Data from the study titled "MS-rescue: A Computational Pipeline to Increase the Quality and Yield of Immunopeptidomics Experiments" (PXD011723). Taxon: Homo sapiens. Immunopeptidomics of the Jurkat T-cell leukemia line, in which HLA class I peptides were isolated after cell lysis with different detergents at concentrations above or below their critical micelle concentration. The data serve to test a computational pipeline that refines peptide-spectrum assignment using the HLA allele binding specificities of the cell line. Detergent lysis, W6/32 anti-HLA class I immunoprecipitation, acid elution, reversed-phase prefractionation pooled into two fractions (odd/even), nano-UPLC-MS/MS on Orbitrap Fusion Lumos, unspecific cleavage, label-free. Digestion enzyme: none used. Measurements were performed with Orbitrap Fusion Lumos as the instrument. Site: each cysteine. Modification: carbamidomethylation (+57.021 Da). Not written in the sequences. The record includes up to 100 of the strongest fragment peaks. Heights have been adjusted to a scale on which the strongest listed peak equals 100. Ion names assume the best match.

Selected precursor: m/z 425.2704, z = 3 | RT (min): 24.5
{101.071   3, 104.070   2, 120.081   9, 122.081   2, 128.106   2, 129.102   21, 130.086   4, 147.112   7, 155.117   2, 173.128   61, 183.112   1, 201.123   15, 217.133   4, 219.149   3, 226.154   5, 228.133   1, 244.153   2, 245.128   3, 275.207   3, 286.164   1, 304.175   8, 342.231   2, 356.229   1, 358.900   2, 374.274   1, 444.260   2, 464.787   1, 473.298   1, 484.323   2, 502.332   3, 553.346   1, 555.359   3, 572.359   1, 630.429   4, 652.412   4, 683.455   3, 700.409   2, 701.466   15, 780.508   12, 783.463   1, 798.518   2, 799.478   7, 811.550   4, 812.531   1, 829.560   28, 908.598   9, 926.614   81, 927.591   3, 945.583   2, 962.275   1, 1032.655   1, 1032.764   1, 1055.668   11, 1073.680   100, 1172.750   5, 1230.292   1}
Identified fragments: 147.112: y1 +K, 275.207: y2 +K, 374.274: y3 +V, 502.332: y4 +Q, 630.429: y5 +K, 701.466: y6 +A, 829.560: y7 +K, 926.614: y8 +P, 1073.680: y9 +F, 1172.750: y10 +V, 201.123: b2 +TV, 129.102: y1-H2O, 130.086: y1-NH3, 484.323: y4-H2O, 812.531: y7-NH3, 183.112: b2-H2O, 173.128: a2, 217.133: internal-FP-CO, 226.154: internal-PK, 228.133: internal-QV, 245.128: internal-FP, 356.229: internal-KQV, 444.260: internal-FPKA, 553.346: internal-PKAKQ, 652.412: internal-PKAKQV, 101.071: Q immonium, 120.081: F immonium
Candidates, best first: {"TVFPKAKQVKK": "confident, 99%"}
PTMs: none
Molecular formula: C60H104N16O14
Matched intensity: 81%
Cleavages seen: 10 of 10
Protein: Nucleolar RNA helicase 2 (DDX21, Q9NR30)
Neutral mass: 1272.789 Da